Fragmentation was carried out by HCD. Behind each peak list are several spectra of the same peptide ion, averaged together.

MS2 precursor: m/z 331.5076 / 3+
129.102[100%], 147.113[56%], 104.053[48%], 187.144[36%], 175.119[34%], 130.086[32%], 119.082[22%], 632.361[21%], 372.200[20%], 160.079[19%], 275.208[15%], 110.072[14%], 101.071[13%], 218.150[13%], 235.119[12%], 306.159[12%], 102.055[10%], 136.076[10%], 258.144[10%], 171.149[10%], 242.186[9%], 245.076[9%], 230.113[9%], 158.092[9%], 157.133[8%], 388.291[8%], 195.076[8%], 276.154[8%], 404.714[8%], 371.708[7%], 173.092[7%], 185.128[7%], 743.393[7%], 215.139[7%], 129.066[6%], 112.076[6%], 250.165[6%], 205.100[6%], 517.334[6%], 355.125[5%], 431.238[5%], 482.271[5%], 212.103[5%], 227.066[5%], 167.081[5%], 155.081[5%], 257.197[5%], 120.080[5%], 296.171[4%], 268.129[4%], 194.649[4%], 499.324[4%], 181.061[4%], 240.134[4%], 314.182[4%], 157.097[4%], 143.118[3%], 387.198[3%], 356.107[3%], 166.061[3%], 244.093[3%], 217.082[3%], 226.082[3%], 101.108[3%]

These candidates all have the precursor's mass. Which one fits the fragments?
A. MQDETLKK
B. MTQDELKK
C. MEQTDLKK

MTQDELKK, choice B. Per candidate, the matched b and y ions number 5 for A, 7 for B and 5 for C.

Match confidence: confident
Ions assigned:
101.071  imm(Q)
101.108  imm(K)
102.055  imm(E)
104.053  imm(M)
129.102  y1-H2O
130.086  y1-NH3
147.113  y1
194.649  y3^2+
205.100  a2
250.165  y4-H2O^2+
257.197  y2-H2O
275.208  y2
371.708  y6-H2O^2+
372.200  y6-NH3^2+
388.291  y3
431.238  y7^2+
499.324  y4-H2O
517.334  y4
632.361  y5
743.393  y6-NH3